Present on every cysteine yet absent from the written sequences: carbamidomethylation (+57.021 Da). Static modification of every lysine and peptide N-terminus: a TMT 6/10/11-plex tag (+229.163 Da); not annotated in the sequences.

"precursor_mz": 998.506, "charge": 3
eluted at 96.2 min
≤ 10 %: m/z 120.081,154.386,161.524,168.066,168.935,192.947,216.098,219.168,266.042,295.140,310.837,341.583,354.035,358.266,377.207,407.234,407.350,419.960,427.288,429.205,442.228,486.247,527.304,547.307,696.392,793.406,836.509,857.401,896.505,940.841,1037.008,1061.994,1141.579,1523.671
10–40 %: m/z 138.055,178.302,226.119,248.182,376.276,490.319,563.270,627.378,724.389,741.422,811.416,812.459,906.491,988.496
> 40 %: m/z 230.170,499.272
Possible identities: {"M[+15.9949]ADPQSIQESQNLSM[+15.9949]FLANHNK": 0.90}
PTMs: oxidation on M1 and oxidation on M15; Bonds covered: 8 of 21; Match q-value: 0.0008; Source protein: Cytoplasmic FMR1-interacting protein 1 (Cyfip1, Q7TMB8); Organism: Mus musculus
Explained peaks: b3-CH4SO (499.272), intact tag (230.170), b3 (563.270), y1 (376.276), y3 (627.378), b6-CH4SO (811.416), y2 (490.319), y4 (741.422), y4-NH3 (724.389), b7 (988.496), y5 (812.459), imm. F (120.081), b6-H2O (857.401), b1 (377.207), y1-H2O (358.266)

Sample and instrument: The origin of the sample is Mus musculus. Sample conditions: material: spinal cord, Triton X-100 insoluble fraction; extract: 0.5% Triton X-100 insoluble fraction. The sample was digested using trypsin. Run on Orbitrap Fusion Lumos.